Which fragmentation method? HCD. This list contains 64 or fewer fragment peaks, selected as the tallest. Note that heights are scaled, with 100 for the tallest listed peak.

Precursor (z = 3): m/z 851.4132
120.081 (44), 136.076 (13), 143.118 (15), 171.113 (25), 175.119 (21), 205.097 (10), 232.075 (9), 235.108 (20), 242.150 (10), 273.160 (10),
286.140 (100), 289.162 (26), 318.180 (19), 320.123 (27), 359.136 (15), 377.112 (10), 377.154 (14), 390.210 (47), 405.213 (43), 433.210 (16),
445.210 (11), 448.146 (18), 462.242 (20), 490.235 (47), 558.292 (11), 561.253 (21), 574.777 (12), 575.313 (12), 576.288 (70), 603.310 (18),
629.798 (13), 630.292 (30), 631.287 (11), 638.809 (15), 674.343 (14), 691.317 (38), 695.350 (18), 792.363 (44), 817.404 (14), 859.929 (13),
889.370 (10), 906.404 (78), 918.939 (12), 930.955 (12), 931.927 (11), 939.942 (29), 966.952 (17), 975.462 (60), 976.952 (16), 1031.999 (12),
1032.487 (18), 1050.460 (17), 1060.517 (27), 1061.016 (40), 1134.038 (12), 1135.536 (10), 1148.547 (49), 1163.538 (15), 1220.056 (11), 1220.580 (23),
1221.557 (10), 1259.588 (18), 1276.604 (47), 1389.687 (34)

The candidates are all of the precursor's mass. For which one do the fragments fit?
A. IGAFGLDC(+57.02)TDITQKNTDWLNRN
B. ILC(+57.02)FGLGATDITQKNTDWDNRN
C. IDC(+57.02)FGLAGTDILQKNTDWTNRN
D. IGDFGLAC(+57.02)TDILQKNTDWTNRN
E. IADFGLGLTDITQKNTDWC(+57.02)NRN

D

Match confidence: very high
Fragment assignments:
289.162 → y2
906.404 → y7
1148.547 → y9
574.777 → y9 2+
638.809 → y10 2+
1389.687 → y11
695.350 → y11 2+
859.929 → y14 2+
939.942 → y15 2+
975.462 → y16 2+
1031.999 → y17 2+
1060.517 → y18 2+
1134.038 → y19 2+
1220.056 → y21 2+
171.113 → b2
286.140 → b3
433.210 → b4
490.235 → b5
603.310 → b6
674.343 → b7
1050.460 → b10
1163.538 → b11
1276.604 → b12
889.370 → y7-NH3
1259.588 → y10-NH3
629.798 → y10-H2O 2+
630.292 → y10-NH3 2+
966.952 → y16-NH3 2+
143.118 → a2
405.213 → a4
205.097 → int(FG)
232.075 → int(AC(+57.02))
242.150 → int(LQ)
318.180 → int(FGL)
320.123 → int(GDF)
377.112 → int(C(+57.02)TD)
448.146 → int(AC(+57.02)TD)
120.081 → F immonium
1061.016 → y18 2+ M+1